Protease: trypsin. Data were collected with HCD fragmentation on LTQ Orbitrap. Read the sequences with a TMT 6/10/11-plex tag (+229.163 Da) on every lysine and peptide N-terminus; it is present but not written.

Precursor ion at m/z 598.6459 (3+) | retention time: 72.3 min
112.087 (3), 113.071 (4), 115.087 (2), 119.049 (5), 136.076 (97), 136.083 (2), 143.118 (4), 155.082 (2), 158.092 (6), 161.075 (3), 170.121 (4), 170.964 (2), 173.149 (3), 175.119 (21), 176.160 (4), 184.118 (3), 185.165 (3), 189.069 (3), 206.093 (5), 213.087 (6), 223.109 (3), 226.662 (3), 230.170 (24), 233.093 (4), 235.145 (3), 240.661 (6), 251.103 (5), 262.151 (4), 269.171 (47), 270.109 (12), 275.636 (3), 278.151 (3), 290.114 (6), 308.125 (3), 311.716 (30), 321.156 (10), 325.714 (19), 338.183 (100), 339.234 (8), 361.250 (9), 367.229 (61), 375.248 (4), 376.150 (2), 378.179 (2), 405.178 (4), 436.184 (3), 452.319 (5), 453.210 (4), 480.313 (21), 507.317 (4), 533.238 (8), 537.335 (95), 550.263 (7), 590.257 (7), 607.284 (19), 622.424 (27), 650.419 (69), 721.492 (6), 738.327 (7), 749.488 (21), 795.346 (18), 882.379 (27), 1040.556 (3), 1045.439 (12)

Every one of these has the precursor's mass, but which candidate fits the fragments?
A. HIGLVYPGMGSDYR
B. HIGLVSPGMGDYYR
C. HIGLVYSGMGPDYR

Choice C (HIGLVYSGMGPDYR). b and y ions matched in the spectrum: 15 for A, 13 for B and 20 for C.

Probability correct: 99%
Fragment ions:
Imm-R-NH3: 112.087
Imm-Y: 136.076
internal-GP: 155.082
y1-NH3: 158.092
internal-GM-CO: 161.075
y1: 175.119
b1++: 184.118
internal-GM: 189.069
internal-PD: 213.087
internal-YS-CO: 223.109
cleaved tag: 230.170
internal-YS-H2O: 233.093
b2++: 240.661
internal-YS: 251.103
b3++: 269.171
internal-GPD: 270.109
y4++: 275.636
internal-YSG-H2O: 290.114
internal-YSG: 308.125
y2-NH3: 321.156
b4++: 325.714
y2: 338.183
a1: 339.234
b1: 367.229
b5++: 375.248
internal-PDY: 376.150
y3-NH3: 436.184
a2: 452.319
y3: 453.210
b2: 480.313
y4-NH3: 533.238
b3: 537.335
y4: 550.263
y5-NH3: 590.257
y5: 607.284
a4: 622.424
b4: 650.419
a5: 721.492
y6: 738.327
b5: 749.488
y7: 795.346
y8: 882.379
y9: 1045.439